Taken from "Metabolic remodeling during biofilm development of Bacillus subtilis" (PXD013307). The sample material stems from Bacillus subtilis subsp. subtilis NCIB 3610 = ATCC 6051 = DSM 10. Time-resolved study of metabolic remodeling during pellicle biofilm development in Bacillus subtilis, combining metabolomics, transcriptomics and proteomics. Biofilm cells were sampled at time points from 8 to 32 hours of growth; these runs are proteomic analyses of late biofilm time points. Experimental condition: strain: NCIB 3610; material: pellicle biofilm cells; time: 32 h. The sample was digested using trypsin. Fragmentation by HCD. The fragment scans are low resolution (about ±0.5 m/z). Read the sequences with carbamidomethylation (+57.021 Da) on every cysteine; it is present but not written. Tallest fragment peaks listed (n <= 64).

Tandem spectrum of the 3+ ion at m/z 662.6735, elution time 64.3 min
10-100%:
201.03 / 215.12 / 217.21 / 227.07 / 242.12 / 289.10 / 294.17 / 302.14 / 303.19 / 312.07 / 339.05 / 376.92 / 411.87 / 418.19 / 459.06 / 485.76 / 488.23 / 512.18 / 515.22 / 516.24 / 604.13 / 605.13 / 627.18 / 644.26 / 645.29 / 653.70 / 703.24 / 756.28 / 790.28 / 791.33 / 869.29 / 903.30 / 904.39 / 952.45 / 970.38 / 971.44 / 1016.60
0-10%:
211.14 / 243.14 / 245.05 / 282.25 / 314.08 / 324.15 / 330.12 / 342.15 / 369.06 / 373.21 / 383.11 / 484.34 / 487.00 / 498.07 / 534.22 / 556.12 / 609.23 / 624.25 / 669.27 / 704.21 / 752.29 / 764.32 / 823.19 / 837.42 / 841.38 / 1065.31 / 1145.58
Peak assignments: 289.10 is y2 +NR, 418.19 is y3 +E, 604.13 is y4 +W, 703.24 is y5 +V, 790.28 is y6 +S, 903.30 is y7 +I, 1016.60 is y8 +I, 1145.58 is y9 +E, 609.23 is y10^2+ +A, 764.32 is y13^2+ +PLT, 215.12 is b2 +TI, 330.12 is b3 +D, 459.06 is b4 +E, 556.12 is b5 +P, 669.27 is b6 +L, 841.38 is b8 +TA, 970.38 is b9 +E, 485.76 is b9^2+, 312.07 is b3-H2O, 752.29 is b7-H2O, 1065.31 is b10-H2O, 302.14 is a3, 605.13 is y4 isotope, 704.21 is y5 isotope, 791.33 is y6 isotope, 904.39 is y7 isotope, 971.44 is b9 isotope
Leading candidate: TIDEPLTAEIISVWENR
Estimated confidence: probable
Lower-ranked matches: none found
Mods: none
Precursor error: -6.0 ppm
Intensity explained: 58%
Protein: Uncharacterized protein YdbC (ydbC, P96598)
Measured neutral mass: 1984.999 Da
Stretches of unproven order: T1-I2, N16-R17